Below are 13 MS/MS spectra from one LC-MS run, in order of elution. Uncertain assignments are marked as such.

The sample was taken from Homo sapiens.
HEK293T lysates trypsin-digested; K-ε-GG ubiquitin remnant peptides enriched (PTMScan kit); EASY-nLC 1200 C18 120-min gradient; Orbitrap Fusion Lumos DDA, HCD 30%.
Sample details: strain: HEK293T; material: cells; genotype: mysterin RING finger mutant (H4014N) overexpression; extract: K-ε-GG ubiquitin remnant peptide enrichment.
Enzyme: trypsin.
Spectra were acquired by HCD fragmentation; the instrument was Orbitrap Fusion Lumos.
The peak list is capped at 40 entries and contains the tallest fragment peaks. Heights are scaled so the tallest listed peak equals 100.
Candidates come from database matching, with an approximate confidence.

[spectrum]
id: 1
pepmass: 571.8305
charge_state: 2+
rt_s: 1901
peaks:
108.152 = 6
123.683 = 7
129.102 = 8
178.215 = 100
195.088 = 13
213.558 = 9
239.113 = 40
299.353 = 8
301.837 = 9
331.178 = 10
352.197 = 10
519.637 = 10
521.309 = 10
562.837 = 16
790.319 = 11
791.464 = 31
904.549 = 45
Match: THLTSLK(gg)TK - 0.85
Bonds covered: 3 of 8
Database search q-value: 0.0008
From protein: Translin (TSN, Q15631)
Organism: Homo sapiens
Matched peaks:
* 791.464 = y6
* 904.549 = y7
* 521.309 = y8^2
* 239.113 = b2
* 352.197 = b3
* 129.102 = y1-H2O

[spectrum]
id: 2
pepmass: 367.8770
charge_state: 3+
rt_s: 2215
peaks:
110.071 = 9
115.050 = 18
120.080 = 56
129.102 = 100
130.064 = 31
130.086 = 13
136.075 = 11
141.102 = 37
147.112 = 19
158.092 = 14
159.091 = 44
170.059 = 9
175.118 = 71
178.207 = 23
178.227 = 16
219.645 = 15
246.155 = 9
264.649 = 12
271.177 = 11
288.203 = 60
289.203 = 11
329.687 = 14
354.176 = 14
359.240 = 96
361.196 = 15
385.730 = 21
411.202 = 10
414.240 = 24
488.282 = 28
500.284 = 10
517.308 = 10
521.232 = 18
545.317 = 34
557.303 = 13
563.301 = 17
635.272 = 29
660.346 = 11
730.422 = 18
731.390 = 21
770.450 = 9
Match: KK(gg)ADWALR - 0.90; K(gg)KADWALR - 0.10
Bonds covered: 6 of 7
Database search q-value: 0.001
Matched peaks for the first candidate:
* 175.118 = y1
* 288.203 = y2
* 359.240 = y3
* 545.317 = y4
* 660.346 = y5
* 731.390 = y6
* 557.303 = b4
* 158.092 = y1-NH3
* 271.177 = y2-NH3
* 264.649 = y4-NH3^2
* 159.091 = Imm-W

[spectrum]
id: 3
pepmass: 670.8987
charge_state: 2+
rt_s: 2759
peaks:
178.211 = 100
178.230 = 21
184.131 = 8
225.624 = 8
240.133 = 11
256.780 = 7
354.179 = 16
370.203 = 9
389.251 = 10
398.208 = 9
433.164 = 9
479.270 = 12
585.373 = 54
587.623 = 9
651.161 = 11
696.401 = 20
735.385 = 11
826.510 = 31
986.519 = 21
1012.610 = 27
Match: VGTASVLQPVK(gg)K - 0.85
Bonds covered: 4 of 11
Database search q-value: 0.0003
From protein: Transcriptional regulator QRICH1 (QRICH1, Q2TAL8)
Organism: Homo sapiens
Matched peaks:
* 389.251 = y2
* 585.373 = y4
* 826.510 = y6
* 1012.610 = y8
* 696.401 = y5-NH3
* 240.133 = b3-H2O
* 398.208 = b5-H2O

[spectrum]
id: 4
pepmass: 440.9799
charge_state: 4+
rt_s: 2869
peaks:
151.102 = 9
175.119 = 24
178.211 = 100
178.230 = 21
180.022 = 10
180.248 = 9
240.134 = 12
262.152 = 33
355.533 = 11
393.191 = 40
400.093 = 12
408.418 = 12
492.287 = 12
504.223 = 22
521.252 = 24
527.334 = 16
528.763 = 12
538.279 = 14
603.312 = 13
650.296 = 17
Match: KELQK(gg)ELQEQMSR - 0.75; K(gg)ELQKELQEQMSR - 0.20
From protein: eIF5-mimic protein 2 (BZW1, Q7L1Q6)
Organism: Homo sapiens
Matched peaks for the first candidate:
* 175.119 = y1
* 262.152 = y2
* 393.191 = y3
* 521.252 = y4
* 650.296 = y5
* 492.287 = b7^2
* 504.223 = y4-NH3
* 240.134 = b2-H2O

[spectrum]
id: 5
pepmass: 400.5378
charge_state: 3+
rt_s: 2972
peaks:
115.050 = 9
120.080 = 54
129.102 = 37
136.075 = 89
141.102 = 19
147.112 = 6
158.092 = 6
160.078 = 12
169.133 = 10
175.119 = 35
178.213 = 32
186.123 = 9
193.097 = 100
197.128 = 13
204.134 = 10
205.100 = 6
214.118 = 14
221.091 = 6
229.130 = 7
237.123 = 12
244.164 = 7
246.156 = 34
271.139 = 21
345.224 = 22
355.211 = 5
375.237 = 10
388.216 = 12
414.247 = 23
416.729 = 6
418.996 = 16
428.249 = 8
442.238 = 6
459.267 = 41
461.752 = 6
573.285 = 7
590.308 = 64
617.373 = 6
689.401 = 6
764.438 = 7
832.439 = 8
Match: GYFK(gg)MNVAR - 0.99
Bonds covered: 7 of 8
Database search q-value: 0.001
From protein: Sentrin-specific protease 3 (SENP3, Q9H4L4)
Organism: Homo sapiens
Matched peaks:
* 175.119 = y1
* 246.156 = y2
* 345.224 = y3
* 459.267 = y4
* 590.308 = y5
* 832.439 = y6
* 416.729 = y6^2
* 221.091 = b2
* 158.092 = y1-NH3
* 229.130 = y2-NH3
* 442.238 = y4-NH3
* 573.285 = y5-NH3
* 193.097 = a2
* 186.123 = int. NV-CO
* 214.118 = int. NV
* 120.080 = Imm-F
* 136.075 = Imm-Y

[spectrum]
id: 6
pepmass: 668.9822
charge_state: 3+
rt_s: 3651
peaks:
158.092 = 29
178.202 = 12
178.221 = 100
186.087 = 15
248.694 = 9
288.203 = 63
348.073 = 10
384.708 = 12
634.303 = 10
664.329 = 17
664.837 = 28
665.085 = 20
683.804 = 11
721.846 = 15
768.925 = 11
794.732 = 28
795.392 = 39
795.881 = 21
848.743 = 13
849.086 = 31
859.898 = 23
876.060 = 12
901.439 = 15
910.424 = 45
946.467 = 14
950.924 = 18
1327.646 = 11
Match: NATEFDFEK(gg)DKYDIR - 0.45; NATEFDFEKDK(gg)YDIR - 0.40
From protein: MORC family CW-type zinc finger protein 3 (MORC3, Q14149)
Organism: Homo sapiens
Matched peaks for the first candidate:
* 288.203 = y2
* 1327.646 = y9
* 664.329 = y9^2
* 721.846 = y10^2
* 795.392 = y11^2
* 859.898 = y12^2
* 910.424 = y13^2
* 186.087 = b2
* 901.439 = y13-H2O^2
* 158.092 = a2

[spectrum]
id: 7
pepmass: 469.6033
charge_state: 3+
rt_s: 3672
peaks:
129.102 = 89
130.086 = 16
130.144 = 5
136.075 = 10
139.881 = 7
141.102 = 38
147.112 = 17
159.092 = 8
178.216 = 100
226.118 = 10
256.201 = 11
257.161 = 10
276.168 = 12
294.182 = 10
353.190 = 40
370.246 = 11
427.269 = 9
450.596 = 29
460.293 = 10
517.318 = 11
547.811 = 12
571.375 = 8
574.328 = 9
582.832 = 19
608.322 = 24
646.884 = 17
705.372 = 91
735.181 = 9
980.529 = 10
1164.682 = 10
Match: K(gg)ALFKPGAWFK - 0.85; KALFK(gg)PGAWFK - 0.10
Bonds covered: 7 of 10
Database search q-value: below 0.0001
From protein: Bystin (BYSL, Q13895)
Organism: Homo sapiens
Matched peaks for the first candidate:
* 147.112 = y1
* 294.182 = y2
* 608.322 = y5
* 705.372 = y6
* 353.190 = y6^2
* 980.529 = y8
* 582.832 = y10^2
* 427.269 = b3
* 574.328 = b4
* 129.102 = y1-H2O
* 130.086 = y1-NH3
* 276.168 = y2-H2O
* 226.118 = int. PGA
* 460.293 = int. ALFK
* 159.092 = Imm-W

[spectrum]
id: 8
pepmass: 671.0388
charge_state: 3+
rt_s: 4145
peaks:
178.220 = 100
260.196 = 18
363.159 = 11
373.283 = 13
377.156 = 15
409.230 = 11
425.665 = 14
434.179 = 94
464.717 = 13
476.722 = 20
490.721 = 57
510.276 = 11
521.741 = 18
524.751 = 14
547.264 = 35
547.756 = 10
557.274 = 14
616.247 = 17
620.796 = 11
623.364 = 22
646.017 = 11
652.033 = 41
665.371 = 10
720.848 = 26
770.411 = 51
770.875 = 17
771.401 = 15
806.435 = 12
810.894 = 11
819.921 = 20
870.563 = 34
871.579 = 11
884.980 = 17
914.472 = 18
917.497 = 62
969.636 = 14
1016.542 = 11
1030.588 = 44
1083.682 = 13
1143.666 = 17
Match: K(gg)GTMTTGHNVADLVVILK - 0.90
Bonds covered: 7 of 17
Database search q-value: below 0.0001
From protein: Interleukin enhancer-binding factor 2 (ILF2, Q12905)
Organism: Homo sapiens
Matched peaks:
* 260.196 = y2
* 373.283 = y3
* 870.563 = y8
* 969.636 = y9
* 1083.682 = y10
* 884.980 = y17^2
* 464.717 = b8^2
* 521.741 = b9^2
* 720.848 = b13^2
* 819.921 = b15^2
* 665.371 = precursor-NH3^3

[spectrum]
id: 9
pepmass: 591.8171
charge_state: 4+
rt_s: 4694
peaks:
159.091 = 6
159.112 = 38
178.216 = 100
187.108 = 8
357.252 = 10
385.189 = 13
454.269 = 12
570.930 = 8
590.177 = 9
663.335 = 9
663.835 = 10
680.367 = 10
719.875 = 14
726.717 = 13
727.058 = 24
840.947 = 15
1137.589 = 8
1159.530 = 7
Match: SVPTWLK(gg)LTSDDVKEQIYK - 0.90
Bonds covered: 7 of 18
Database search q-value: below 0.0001
From protein: Small ribosomal subunit protein uS15 (RPS13, P62277)
Organism: Homo sapiens
Matched peaks:
* 680.367 = y5
* 454.269 = y7^2
* 1137.589 = y9
* 663.335 = y11^2
* 719.875 = y12^2
* 840.947 = y13^2
* 726.717 = y17^3
* 187.108 = b2
* 159.112 = a2
* 385.189 = int. PTW
* 159.091 = Imm-W
* 663.835 = y11^2 iso1
* 727.058 = y17^3 iso1

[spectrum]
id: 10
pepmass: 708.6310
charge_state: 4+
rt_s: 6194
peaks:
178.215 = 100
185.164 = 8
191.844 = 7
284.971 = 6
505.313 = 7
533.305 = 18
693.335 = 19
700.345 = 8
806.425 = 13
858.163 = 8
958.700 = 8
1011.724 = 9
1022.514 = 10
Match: VLIEATK(gg)AFLDNPGILSELC(cam)GTLSR - 0.60
Matched peaks:
* 533.305 = y5
* 693.335 = y6
* 806.425 = y7
* 185.164 = a2

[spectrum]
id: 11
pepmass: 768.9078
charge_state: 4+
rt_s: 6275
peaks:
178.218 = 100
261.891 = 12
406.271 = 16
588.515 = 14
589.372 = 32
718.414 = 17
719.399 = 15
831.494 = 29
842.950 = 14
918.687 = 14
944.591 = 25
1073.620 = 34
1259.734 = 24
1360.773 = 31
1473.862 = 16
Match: EAVVHGLNESEASYLITSVELLESK(gg)LK - 0.90
Bonds covered: 8 of 26
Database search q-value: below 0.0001
From protein: Long-chain-fatty-acid--CoA ligase 4 (ACSL4, O60488)
Organism: Homo sapiens
Matched peaks:
* 589.372 = y4
* 718.414 = y5
* 831.494 = y6
* 944.591 = y7
* 1073.620 = y8
* 1259.734 = y10
* 1360.773 = y11
* 1473.862 = y12

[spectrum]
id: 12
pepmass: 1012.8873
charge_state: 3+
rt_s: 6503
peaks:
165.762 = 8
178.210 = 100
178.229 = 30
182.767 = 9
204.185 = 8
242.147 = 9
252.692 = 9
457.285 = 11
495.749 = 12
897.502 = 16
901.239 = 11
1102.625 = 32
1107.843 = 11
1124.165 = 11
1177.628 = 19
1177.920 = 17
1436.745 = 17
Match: K(gg)LTPELTPFVLFTGFEPVQVQQYIK - 0.60
Matched peaks:
* 1102.625 = y9
* 1177.628 = y20^2
* 457.285 = b3
* 897.502 = b7
* 1436.745 = b24-H2O^2

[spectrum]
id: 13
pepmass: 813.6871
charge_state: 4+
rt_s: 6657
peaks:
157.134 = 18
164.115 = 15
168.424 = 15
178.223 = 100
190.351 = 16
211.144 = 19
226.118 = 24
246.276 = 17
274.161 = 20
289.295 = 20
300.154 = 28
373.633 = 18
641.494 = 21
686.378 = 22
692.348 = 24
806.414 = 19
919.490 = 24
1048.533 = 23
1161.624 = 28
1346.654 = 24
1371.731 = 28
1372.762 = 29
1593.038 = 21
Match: ALDMLDAEK(gg)SAILGLPQPLLELNDSPVFK - 0.90
Bonds covered: 7 of 28
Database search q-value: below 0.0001
From protein: Exportin-5 (XPO5, Q9HAV4)
Organism: Homo sapiens
Matched peaks:
* 692.348 = y6
* 806.414 = y7
* 919.490 = y8
* 1048.533 = y9
* 1161.624 = y10
* 1371.731 = y12
* 686.378 = y12^2
* 300.154 = b3
* 157.134 = a2